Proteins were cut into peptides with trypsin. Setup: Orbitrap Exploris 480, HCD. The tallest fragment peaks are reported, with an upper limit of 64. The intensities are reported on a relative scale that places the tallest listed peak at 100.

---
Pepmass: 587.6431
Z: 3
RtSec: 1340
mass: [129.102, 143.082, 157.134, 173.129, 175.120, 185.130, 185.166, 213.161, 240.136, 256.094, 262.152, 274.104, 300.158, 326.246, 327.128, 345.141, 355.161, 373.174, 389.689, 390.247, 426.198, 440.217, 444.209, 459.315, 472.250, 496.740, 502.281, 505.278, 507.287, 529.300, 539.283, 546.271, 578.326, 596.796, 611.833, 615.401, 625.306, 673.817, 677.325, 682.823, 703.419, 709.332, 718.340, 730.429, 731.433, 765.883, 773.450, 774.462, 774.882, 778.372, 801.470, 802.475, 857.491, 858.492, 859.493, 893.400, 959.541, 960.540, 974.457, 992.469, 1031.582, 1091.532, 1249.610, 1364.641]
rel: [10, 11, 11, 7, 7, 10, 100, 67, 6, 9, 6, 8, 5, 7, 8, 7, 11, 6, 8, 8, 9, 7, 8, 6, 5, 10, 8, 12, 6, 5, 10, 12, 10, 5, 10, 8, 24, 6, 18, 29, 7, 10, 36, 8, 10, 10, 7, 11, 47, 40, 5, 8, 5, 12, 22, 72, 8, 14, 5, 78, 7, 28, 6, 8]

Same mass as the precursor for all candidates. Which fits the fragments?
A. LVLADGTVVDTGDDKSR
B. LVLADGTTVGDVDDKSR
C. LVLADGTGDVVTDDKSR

A (LVLADGTVVDTGDDKSR). b and y ions that find a matching peak: 21 for A, 15 for B and 15 for C.

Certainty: 0.99
Fragment annotation: 157.13 = int. LA-CO, 175.12 = y1+, 185.13 = int. LA, 185.17 = a2+, 213.16 = b2+, 256.09 = int. DGT-H2O, 262.15 = y2+, 274.10 = int. DGT, 300.16 = int. LAD, 326.25 = b3+, 345.14 = int. ADGT, 373.17 = int. DGTV, 389.69 = y7++, 390.25 = y3+, 496.74 = y9++, 505.28 = y4+, 546.27 = y10++, 596.80 = y11++, 625.31 = y12++, 673.82 = y13-H2O++, 677.33 = y6+, 682.82 = y13++, 709.33 = y14-H2O++, 718.34 = y14++, 765.88 = y15-H2O++, 774.88 = y15++, 778.37 = y7+, 893.40 = y8+, 974.46 = y9-H2O+, 992.47 = y9+, 1091.53 = y10+, 1249.61 = y12+, 1364.64 = y13+